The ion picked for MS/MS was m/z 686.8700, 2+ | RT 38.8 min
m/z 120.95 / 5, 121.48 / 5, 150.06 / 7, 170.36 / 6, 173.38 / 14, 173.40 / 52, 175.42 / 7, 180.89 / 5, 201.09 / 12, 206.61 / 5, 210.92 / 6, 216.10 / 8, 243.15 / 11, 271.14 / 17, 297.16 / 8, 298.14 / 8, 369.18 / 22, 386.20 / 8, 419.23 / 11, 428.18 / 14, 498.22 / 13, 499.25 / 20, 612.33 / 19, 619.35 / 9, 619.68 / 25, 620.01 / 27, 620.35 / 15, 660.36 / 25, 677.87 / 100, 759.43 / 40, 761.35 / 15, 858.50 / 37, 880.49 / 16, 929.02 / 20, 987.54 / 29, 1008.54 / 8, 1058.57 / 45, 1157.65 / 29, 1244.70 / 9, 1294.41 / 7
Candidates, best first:
  QSVAEVVAELQ[+0.9840]AK, probability 0.90
Modifications: deamidation on Q11 | Formula: C59H101N15O22 | Share of listed intensity explained: 53% | Backbone bonds with an ion: 6 of 12 | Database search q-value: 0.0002 | Species: Ferrimicrobium acidiphilum | Measured neutral mass: 1371.725 Da
Peak annotations: 201.09 is int AE, 216.10 is b_2, 297.16 is b_3-18, 298.14 is b_3-17, 369.18 is b_4-17, 386.20 is b_4, 498.22 is b_5-17, 660.36 is y_6, 677.87 is precursor-18^2, 759.43 is y_7, 858.50 is y_8, 987.54 is y_9, 1008.54 is b_10-18, 1058.57 is y_10, 1157.65 is y_11

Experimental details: Sample origin: Ferrimicrobium acidiphilum DSM 19497. Conditions of this sample: run type: fraction series; strain: DSM 19497; material: cells; fraction: basic reverse phase fraction 07. Peptides were produced with trypsin as the protease. Fragmentation: HCD; instrument: Orbitrap Fusion.